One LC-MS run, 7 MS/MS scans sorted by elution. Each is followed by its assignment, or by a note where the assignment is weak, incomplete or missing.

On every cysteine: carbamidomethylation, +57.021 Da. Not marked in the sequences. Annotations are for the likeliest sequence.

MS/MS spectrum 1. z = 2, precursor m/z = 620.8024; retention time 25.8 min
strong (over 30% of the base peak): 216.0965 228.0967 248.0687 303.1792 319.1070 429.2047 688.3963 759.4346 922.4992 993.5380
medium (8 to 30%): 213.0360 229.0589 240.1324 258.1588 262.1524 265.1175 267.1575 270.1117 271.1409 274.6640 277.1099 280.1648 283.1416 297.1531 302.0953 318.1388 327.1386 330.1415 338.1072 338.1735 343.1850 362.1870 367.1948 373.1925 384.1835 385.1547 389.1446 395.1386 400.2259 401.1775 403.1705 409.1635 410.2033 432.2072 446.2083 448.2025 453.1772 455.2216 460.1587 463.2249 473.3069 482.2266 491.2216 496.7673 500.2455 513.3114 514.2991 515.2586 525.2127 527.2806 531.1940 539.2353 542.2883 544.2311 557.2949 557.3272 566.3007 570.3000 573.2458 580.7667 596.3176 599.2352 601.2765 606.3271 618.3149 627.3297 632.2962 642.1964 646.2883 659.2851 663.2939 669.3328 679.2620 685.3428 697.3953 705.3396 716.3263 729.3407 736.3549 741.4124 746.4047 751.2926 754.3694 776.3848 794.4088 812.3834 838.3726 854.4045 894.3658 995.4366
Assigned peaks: 216.10 (internal GTG), 248.07 (b2), 271.14 (internal GNV), 319.11 (b3), 330.14 (internal GTGN), 395.14 (internal CAY), 473.31 (y4), 688.40 (y7), 759.43 (y8), 922.50 (y9), 993.54 (y10)
Peptide candidates:
  SCAYAGTGNVLK	0.80

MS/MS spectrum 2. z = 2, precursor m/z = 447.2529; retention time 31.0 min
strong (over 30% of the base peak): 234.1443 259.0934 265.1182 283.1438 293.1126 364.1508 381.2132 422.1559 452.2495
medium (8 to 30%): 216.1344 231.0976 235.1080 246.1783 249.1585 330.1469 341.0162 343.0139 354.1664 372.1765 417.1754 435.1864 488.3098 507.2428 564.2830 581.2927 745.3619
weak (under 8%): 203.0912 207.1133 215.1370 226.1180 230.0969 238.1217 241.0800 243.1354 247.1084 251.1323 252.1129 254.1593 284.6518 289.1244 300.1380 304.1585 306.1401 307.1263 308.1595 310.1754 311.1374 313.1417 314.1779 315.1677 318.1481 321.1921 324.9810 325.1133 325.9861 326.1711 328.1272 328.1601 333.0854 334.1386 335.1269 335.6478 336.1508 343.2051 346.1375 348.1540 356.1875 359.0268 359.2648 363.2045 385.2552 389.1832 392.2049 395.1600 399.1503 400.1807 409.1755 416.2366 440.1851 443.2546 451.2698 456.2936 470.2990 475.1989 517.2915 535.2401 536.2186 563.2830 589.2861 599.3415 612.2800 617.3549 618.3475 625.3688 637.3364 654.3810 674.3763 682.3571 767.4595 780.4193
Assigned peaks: 246.18 (y2), 249.16 (a2), 359.26 (y3), 470.30 (y4-H2O), 488.31 (y4), 507.24 (a4), 535.24 (b4), 599.34 (y5-H2O), 617.35 (y5), 780.42 (y6)
Peptide candidates:
  LYEEIVK	0.70

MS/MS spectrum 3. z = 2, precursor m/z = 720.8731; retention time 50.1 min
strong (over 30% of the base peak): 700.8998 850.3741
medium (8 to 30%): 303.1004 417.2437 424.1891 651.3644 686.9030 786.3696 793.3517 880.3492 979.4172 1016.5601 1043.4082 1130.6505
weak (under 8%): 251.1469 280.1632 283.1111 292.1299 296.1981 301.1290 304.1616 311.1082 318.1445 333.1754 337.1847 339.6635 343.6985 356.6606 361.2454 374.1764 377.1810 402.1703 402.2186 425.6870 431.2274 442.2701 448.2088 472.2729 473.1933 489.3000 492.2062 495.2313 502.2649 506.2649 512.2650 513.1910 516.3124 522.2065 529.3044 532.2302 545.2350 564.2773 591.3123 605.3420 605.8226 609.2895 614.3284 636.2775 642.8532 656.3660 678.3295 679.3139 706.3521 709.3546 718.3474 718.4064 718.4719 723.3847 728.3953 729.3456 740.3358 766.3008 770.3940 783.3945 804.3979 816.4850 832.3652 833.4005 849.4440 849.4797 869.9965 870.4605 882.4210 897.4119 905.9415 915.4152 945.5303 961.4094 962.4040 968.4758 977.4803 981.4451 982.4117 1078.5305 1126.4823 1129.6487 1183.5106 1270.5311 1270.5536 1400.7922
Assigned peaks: 283.11 (a2), 311.11 (b2), 361.25 (y3), 424.19 (b3), 431.23 (b4-CH4SO), 472.27 (y4-NH3), 489.30 (y4), 495.23 (b4), 816.49 (y7), 945.53 (y8), 1016.56 (y9), 1129.65 (y10), 1130.65 (y10 isotope)
Peptide candidates:
  M(ox)YLAEDIVQITK with an M+1 precursor	0.55

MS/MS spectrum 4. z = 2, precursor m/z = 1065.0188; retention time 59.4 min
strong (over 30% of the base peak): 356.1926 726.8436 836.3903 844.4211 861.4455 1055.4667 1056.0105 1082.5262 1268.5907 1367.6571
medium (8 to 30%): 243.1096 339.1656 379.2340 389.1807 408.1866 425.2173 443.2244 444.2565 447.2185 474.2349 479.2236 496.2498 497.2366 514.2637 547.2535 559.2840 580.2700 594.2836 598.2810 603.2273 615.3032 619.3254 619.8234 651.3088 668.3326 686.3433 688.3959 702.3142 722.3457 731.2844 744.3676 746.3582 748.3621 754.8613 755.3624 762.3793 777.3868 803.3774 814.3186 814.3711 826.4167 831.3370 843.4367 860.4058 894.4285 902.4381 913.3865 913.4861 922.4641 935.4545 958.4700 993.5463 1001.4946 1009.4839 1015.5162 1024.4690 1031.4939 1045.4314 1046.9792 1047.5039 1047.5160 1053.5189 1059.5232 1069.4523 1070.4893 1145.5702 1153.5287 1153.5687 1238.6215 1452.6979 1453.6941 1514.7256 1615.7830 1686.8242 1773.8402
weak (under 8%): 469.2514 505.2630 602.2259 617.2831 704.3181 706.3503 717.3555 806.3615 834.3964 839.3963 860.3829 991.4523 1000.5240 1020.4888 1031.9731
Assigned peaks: 243.11 (b2), 339.17 (b3-NH3), 356.19 (b3), 425.22 (b4-H2O), 443.22 (b4), 447.22 (y4), 496.25 (b5-H2O), 497.24 (b5-NH3), 514.26 (b5), 594.28 (y5), 598.28 (b6-NH3), 615.30 (b6), 651.31 (y6), 722.35 (y7), 744.37 (b7-H2O), 762.38 (b7), 836.39 (y8), 843.44 (b8-H2O), 844.42 (b8-NH3), 861.45 (b8), 935.45 (y9), 958.47 (b9-H2O), 1047.52 (b10), 1056.01 (precursor-H2O(2+)), 1082.53 (y10), 1153.57 (y11), 1268.59 (y12), 1367.66 (y13), 1514.73 (y14), 1615.78 (y15), 1686.82 (y16), 1773.84 (y17)
Peptide candidates:
  QNLSATFVN(deam)AFVNAGFGQDK	0.99
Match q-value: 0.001

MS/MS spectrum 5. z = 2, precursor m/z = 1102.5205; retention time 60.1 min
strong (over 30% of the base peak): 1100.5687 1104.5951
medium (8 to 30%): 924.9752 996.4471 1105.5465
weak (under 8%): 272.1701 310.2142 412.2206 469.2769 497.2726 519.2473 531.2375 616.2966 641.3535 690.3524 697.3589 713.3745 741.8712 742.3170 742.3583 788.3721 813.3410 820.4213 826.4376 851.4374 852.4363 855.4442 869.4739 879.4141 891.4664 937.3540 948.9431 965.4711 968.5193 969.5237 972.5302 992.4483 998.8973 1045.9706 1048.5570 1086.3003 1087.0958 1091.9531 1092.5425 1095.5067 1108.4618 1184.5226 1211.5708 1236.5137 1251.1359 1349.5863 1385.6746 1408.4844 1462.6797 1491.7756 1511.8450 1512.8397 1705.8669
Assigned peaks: 742.36 (b7), 788.37 (y13(2+)), 855.44 (b8), 968.52 (b9), 992.45 (y8), 996.45 (y17(2+)), 1045.97 (y18(2+)), 1236.51 (y10), 1349.59 (y11), 1462.68 (y12)
Peptide candidates:
  IVN(deam)GEDLLLEDEEEVEETK	0.80

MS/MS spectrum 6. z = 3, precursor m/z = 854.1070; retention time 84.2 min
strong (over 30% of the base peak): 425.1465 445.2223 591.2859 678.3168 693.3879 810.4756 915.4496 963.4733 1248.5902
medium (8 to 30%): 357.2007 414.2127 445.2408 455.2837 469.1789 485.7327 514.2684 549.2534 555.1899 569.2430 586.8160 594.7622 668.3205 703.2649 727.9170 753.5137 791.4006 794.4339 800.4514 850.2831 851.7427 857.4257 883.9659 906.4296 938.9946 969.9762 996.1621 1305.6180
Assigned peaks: 455.28 (b4), 591.29 (y5), 678.32 (y6), 791.40 (y7), 810.48 (b8), 906.43 (y8), 1248.59 (y12)
Peptide candidates:
  LDILVNAAAGNFLAAAEDLSPN(deam)GFR	0.45
  IDILVNAAAGNFLAAAEDLSPN(deam)GFR	0.45
These differ only by I and L, which have the same mass.

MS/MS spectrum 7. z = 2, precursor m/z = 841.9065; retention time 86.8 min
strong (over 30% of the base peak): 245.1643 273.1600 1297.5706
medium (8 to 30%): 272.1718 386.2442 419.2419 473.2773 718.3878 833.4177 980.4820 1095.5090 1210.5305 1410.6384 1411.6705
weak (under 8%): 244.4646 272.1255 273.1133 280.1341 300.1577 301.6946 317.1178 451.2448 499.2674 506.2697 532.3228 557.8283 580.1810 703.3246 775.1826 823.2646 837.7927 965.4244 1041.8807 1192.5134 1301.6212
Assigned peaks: 245.16 (a2), 272.17 (y2), 273.16 (b2), 300.16 (internal GEL), 386.24 (b3), 419.24 (y3), 473.28 (b4), 532.32 (y4), 703.32 (b6), 718.39 (y6), 833.42 (y7), 965.42 (b8), 980.48 (y8), 1095.51 (y9), 1192.51 (y10-H2O), 1210.53 (y10), 1297.57 (y11), 1410.64 (y12)
Peptide candidates:
  (+26)-VFISDDFDGELFPR	0.85
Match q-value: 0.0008

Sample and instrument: The sample originates from Arabidopsis thaliana. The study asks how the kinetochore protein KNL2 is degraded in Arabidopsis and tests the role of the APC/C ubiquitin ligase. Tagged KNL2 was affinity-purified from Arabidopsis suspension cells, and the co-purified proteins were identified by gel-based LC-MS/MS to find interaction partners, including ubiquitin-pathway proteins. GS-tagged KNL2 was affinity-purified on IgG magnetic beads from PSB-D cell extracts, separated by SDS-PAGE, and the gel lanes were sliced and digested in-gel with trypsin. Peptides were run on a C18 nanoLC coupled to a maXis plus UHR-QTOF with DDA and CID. Experimental condition: extract: IgG bead affinity purification, in-gel tryptic digest. Enzymatic digestion was performed using trypsin. Data acquired on maXis.